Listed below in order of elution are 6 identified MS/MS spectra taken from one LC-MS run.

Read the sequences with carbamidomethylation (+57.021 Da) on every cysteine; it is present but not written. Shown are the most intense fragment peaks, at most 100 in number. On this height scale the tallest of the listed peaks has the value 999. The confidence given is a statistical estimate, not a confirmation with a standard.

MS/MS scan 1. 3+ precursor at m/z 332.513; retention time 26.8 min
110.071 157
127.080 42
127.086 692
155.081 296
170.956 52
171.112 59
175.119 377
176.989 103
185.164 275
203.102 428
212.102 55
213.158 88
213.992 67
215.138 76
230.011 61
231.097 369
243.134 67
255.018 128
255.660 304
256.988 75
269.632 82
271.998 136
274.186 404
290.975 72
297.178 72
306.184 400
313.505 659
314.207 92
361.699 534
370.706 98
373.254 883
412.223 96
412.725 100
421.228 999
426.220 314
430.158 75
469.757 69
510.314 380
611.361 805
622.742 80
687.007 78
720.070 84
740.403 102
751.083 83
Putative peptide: GPTETHVVR (99%)
Calculated mass: 994.5196 Da; Explained intensity: 79%; Cleavages seen: 8 of 8; Neutral mass: 994.517 Da
Fragment annotation: 175.119 -> y1, 274.186 -> y2, 373.254 -> y3, 510.314 -> y4, 255.660 -> y4++, 611.361 -> y5, 306.184 -> y5++, 740.403 -> y6, 370.706 -> y6++, 421.228 -> y7++, 469.757 -> y8++, 313.505 -> y8+++, 155.081 -> b2, 297.178 -> y5-H2O++, 361.699 -> y6-H2O++, 412.223 -> y7-H2O++, 127.086 -> a2, 203.102 -> TE-CO internal, 231.097 -> TE internal, 110.071 -> imm. H, 412.725 -> y7-H2O++ isotope

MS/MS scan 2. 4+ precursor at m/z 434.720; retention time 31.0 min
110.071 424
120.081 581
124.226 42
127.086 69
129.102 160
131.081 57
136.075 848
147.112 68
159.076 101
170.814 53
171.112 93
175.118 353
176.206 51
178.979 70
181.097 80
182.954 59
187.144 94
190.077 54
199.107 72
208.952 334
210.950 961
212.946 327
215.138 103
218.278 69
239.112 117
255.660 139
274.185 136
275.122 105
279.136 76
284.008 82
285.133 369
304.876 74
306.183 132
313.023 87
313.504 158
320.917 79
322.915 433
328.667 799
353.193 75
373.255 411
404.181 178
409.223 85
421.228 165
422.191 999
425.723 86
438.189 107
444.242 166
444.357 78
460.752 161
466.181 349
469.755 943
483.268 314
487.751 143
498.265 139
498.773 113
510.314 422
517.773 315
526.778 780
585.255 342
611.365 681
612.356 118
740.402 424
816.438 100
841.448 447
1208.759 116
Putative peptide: FHHYVGGPTETHVVR (99%)
Calculated mass: 1734.8590 Da; Explained intensity: 63%; Cleavages seen: 13 of 14; Neutral mass: 1734.851 Da
Fragment annotation: 175.118 -> y1, 274.185 -> y2, 373.255 -> y3, 510.314 -> y4, 255.660 -> y4++, 611.365 -> y5, 306.183 -> y5++, 740.402 -> y6, 841.448 -> y7, 421.228 -> y7++, 469.755 -> y8++, 313.504 -> y8+++, 498.265 -> y9++, 526.778 -> y10++, 285.133 -> b2, 422.191 -> b3, 585.255 -> b4, 460.752 -> y8-H2O++, 517.773 -> y10-H2O++, 404.181 -> b3-H2O, 171.112 -> PT-CO internal, 181.097 -> PT-H2O internal, 199.107 -> PT internal, 239.112 -> TH internal, 275.122 -> HH internal, 438.189 -> HHY internal, 110.071 -> imm. H, 120.081 -> imm. F, 136.075 -> imm. Y

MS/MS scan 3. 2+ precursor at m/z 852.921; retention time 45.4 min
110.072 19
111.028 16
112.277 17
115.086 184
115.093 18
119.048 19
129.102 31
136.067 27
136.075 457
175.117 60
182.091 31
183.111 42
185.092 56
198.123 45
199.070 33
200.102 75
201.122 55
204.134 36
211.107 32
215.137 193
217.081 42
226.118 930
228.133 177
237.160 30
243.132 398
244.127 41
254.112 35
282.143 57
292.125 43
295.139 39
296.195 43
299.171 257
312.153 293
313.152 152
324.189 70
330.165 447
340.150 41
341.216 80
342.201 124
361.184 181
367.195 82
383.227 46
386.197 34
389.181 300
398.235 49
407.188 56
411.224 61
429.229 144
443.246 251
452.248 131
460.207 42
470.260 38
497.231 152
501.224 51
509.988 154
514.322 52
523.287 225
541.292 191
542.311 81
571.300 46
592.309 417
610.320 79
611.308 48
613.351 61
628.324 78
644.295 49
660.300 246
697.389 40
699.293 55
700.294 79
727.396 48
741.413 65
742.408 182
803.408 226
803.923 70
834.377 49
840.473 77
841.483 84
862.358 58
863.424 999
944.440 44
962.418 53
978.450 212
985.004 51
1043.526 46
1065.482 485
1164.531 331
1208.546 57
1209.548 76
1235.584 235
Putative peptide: ELVQAVSDPSSPQYGK (99%)
Calculated mass: 1703.8366 Da; Explained intensity: 48%; Cleavages seen: 10 of 15; Neutral mass: 1703.827 Da
Fragment annotation: 204.134 -> y2, 367.195 -> y3, 592.309 -> y5, 863.424 -> y8, 978.450 -> y9, 1065.482 -> y10, 1235.584 -> y12, 243.132 -> b2, 342.201 -> b3, 470.260 -> b4, 541.292 -> b5, 727.396 -> b7, 129.102 -> y1-H2O, 324.189 -> b3-H2O, 452.248 -> b4-H2O, 523.287 -> b5-H2O, 215.137 -> a2, 295.139 -> SPQ-H2O internal, 299.171 -> VQA internal, 313.152 -> SPQ internal, 341.216 -> LVQ internal, 389.181 -> PQY internal, 497.231 -> PSSPQ internal, 660.300 -> PSSPQY internal, 136.075 -> imm. Y

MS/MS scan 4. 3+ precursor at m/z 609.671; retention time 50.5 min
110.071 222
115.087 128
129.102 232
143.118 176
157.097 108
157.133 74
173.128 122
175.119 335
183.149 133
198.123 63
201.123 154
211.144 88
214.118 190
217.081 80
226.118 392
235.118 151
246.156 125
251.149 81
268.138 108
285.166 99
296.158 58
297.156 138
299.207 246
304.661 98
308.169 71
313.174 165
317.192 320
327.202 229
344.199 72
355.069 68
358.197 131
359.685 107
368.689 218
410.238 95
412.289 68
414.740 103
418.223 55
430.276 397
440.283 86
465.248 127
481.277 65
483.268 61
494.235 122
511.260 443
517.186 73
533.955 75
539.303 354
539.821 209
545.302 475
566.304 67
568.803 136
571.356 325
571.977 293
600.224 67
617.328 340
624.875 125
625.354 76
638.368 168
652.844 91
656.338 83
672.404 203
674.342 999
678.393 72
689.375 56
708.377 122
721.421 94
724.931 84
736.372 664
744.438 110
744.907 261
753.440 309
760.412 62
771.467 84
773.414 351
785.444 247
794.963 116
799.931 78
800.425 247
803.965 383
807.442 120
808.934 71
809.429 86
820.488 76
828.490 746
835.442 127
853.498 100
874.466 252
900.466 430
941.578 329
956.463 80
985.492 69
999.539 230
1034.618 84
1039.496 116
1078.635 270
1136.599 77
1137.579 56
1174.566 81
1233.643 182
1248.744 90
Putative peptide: LPQALAPHVDFVGGLHR (99%)
Calculated mass: 1825.9951 Da; Explained intensity: 28%; Cleavages seen: 13 of 16; Neutral mass: 1825.991 Da
Fragment annotation: 175.119 -> y1, 539.303 -> y5, 638.368 -> y6, 785.444 -> y7, 900.466 -> y8, 999.539 -> y9, 1136.599 -> y10, 568.803 -> y10++, 1233.643 -> y11, 617.328 -> y11++, 652.844 -> y12++, 744.907 -> y14++, 808.934 -> y15++, 571.977 -> y16+++, 211.144 -> b2, 410.238 -> b4, 414.740 -> b8++, 799.931 -> y15-H2O++, 800.425 -> y15-NH3++, 183.149 -> a2, 214.118 -> VGG internal, 297.156 -> PQA internal, 308.169 -> GLH internal, 327.202 -> VGGL internal, 481.277 -> PQALA internal, 110.071 -> imm. H, 809.429 -> y15++ isotope

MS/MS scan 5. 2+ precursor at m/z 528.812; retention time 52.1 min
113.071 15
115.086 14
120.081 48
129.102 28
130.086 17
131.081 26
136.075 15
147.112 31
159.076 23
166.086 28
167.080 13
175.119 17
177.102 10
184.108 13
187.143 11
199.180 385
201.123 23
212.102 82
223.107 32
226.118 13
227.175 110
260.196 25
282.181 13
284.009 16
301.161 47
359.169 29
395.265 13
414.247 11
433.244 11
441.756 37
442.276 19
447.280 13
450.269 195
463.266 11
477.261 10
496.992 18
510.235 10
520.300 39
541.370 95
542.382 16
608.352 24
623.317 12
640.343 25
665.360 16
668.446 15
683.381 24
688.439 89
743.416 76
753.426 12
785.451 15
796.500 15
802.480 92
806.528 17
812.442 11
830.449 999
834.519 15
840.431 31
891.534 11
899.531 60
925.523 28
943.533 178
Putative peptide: ILSGRPPLGF (99%)
Calculated mass: 1055.6128 Da; Explained intensity: 62%; Cleavages seen: 6 of 9; Neutral mass: 1055.609 Da
Fragment annotation: 166.086 -> y1, 223.107 -> y2, 433.244 -> y4, 743.416 -> y7, 830.449 -> y8, 943.533 -> y9, 227.175 -> b2, 834.519 -> b8, 891.534 -> b9, 812.442 -> y8-H2O, 925.523 -> y9-H2O, 463.266 -> y9-H2O++, 199.180 -> a2, 520.300 -> p-NH3++, 201.123 -> LS internal, 301.161 -> SGR internal, 414.247 -> LSGR internal, 120.081 -> imm. F

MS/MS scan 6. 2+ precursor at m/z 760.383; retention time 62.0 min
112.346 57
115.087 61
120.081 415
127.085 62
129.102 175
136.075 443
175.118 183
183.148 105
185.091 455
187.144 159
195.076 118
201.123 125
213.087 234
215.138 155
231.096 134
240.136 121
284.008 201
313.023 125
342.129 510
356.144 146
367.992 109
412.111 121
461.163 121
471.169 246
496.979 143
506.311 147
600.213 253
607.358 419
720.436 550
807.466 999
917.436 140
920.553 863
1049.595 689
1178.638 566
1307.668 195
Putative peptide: DPEEELSLTFALR (99%)
Calculated mass: 1518.7566 Da; Explained intensity: 78%; Cleavages seen: 9 of 12; Neutral mass: 1518.751 Da
Fragment annotation: 175.118 -> y1, 506.311 -> y4, 607.358 -> y5, 720.436 -> y6, 807.466 -> y7, 920.553 -> y8, 1049.595 -> y9, 1178.638 -> y10, 1307.668 -> y11, 213.087 -> b2, 342.129 -> b3, 471.169 -> b4, 600.213 -> b5, 195.076 -> b2-H2O, 185.091 -> a2, 187.144 -> LT-CO internal, 201.123 -> LS internal, 215.138 -> LT internal, 356.144 -> PEE internal, 120.081 -> imm. F

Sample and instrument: Sample source (organism): Homo sapiens. Dissociation method: HCD.